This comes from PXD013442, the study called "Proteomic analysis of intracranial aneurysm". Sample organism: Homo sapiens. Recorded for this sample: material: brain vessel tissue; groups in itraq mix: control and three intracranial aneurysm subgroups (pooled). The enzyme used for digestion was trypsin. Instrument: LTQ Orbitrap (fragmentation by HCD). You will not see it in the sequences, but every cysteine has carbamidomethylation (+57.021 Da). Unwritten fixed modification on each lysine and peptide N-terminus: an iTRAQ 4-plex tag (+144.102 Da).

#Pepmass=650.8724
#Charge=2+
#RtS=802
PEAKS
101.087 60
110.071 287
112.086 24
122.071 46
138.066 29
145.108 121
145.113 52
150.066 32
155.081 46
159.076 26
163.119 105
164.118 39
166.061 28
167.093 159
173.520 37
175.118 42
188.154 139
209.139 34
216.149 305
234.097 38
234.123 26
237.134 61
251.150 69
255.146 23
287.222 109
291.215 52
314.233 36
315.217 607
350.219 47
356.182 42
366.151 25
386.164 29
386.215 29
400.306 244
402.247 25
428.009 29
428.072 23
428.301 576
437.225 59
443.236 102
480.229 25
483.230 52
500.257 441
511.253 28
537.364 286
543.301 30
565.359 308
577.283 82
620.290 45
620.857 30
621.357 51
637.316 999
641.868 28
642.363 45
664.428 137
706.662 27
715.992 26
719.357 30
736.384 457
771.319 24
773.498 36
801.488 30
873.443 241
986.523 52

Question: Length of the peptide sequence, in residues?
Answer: Length: 12 residues.

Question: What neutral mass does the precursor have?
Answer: The value is 1299.730 Da, the product of (m/z − 1.00728) and 2.

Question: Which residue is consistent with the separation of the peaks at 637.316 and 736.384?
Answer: With a residue mass of 99.068, valine (V) matches the gap of 99.068.

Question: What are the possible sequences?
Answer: AVLHVHGGGGPR 0.99

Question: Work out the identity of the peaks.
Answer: 110.071 (immonium H), 112.086 (immonium R-NH3), 145.108 (intact tag), 155.081 (int GP), 175.118 (y1), 188.154 (a1), 209.139 (int HV-CO), 216.149 (b1), 237.134 (int HV), 251.150 (int LH), 255.146 (y2-NH3), 287.222 (a2), 315.217 (b2), 350.219 (int VLH), 386.215 (y4), 400.306 (a3), 428.301 (b3), 437.225 (y9++), 443.236 (y5), 483.230 (y6-NH3), 500.257 (y6), 537.364 (a4), 543.301 (y11++), 565.359 (b4), 620.290 (y7-NH3), 637.316 (y7), 641.868 (precursor-H2O++), 642.363 (precursor-NH3++), 664.428 (b5), 719.357 (y8-NH3), 736.384 (y8), 801.488 (b6), 873.443 (y9), 986.523 (y10)

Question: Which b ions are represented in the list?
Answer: b1, b2, b3, b4, b5 and b6.

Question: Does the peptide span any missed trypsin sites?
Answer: None were missed.

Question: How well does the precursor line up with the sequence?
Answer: Computed m/z 650.8714, giving +1.6 ppm error.

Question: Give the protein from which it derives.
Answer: Basement membrane-specific heparan sulfate proteoglycan core protein (HSPG2, P98160), residues 1946 to 1957.